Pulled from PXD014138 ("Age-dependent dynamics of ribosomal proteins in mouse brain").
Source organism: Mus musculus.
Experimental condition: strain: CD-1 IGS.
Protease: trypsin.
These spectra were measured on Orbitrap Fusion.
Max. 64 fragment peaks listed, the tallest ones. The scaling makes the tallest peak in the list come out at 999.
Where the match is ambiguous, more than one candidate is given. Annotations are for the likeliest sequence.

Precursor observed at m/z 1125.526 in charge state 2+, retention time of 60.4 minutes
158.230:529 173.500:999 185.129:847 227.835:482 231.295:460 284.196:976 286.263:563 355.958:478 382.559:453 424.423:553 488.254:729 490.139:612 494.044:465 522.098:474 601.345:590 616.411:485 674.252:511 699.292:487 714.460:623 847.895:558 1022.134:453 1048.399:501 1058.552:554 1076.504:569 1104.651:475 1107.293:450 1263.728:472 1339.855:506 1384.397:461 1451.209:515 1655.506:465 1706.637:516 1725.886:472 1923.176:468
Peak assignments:
185.129  b2
284.196  b3
488.254  y4
601.345  y5
Proposed sequence: AIVIC(cam)GANDNFC(cam)AGADIHGFK
Confidence in the match: uncertain
Measured neutral mass: 2249.037 Da